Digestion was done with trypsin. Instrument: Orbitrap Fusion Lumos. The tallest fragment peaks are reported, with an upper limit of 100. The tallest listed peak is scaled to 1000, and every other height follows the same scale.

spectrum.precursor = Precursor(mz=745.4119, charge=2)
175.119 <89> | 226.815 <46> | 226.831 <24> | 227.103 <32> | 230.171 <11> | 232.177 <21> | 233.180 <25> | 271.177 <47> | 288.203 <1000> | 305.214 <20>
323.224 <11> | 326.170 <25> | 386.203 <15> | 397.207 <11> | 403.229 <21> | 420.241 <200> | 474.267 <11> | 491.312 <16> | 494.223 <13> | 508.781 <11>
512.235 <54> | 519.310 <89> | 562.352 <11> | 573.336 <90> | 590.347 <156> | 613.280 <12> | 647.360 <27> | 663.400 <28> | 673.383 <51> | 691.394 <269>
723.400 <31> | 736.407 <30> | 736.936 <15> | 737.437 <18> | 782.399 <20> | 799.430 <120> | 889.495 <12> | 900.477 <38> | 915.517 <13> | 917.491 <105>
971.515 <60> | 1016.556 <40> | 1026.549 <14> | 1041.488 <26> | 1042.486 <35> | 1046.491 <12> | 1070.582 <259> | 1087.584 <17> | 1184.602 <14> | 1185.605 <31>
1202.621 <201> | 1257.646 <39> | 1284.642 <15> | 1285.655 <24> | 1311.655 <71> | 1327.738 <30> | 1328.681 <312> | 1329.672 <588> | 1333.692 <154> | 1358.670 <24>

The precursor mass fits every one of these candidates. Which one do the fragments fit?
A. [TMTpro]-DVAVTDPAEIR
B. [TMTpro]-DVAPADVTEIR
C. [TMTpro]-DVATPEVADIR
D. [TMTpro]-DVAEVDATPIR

Chosen: C ([TMTpro]-DVATPEVADIR).

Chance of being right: 99%
Ions assigned: 175.119 y_1, 227.103 PE internal, 271.177 y_2-NH3, 288.203 y_2, 305.214 cleaved tag, 326.170 PEV internal, 386.203 y_3-NH3, 397.207 PEVA internal, 403.229 y_3, 420.241 b_1, 474.267 y_4, 491.312 a_2, 512.235 PEVAD internal, 519.310 b_2, 562.352 a_3, 573.336 y_5, 590.347 b_3, 663.400 a_4, 673.383 b_4-H2O, 691.394 b_4, 736.407 precursor-H2O++, 782.399 y_7-NH3, 799.430 y_7, 889.495 a_6, 900.477 y_8, 917.491 b_6, 971.515 y_9, 1016.556 b_7, 1070.582 y_10, 1184.602 b_9-H2O, 1202.621 b_9